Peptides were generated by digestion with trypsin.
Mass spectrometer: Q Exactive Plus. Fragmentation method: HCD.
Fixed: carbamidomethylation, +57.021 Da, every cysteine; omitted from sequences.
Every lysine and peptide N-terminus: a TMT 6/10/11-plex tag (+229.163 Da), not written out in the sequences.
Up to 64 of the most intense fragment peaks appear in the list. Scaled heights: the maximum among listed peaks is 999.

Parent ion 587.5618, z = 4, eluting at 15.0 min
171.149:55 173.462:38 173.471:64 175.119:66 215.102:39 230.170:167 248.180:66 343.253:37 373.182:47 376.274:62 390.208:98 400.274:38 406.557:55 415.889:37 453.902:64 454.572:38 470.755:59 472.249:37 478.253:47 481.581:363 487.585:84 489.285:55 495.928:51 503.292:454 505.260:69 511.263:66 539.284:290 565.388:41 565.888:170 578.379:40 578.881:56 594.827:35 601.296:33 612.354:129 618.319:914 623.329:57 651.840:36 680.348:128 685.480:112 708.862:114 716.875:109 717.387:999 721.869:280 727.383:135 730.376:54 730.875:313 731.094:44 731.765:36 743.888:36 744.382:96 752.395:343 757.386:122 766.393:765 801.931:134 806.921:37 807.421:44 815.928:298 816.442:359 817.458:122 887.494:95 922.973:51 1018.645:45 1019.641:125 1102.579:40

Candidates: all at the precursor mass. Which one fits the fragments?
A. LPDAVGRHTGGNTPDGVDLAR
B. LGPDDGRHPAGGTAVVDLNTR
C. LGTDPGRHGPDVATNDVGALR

LGPDDGRHPAGGTAVVDLNTR (B).

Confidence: 99%
Annotated peaks: y(6) at 717.387 | y(5) at 618.319 | b(14)^2+ at 766.393 | y(4) at 503.292 | b(13)^2+ at 730.875 | b(15)^2+ at 815.928 | b(8)^2+ at 539.284 | b(13)-18^2+ at 721.869 | cleaved tag at 230.170 | b(5) at 727.383 | y(16)-18^2+ at 801.931 | b(4) at 612.354 | b(12)^2+ at 680.348 | b(14)-18^2+ at 757.386 | y(3) at 390.208 | y(8) at 887.494 | b(13)^3+ at 487.585 | b(14)^3+ at 511.263 | y(1) at 175.119 | b(12)^3+ at 453.902 | b(7)^2+ at 470.755 | b(10)^2+ at 623.329 | b(17)^2+ at 922.973 | y(3)-17 at 373.182 | b(15)-18^2+ isotope at 807.421 | y(11) at 1102.579 | int. VD at 215.102 | b(2) at 400.274 | b(15)-18^2+ at 806.921 | b(10)^3+ at 415.889 | b(1) at 343.253 | b(11)^2+ at 651.840 | y(5)-17 at 601.296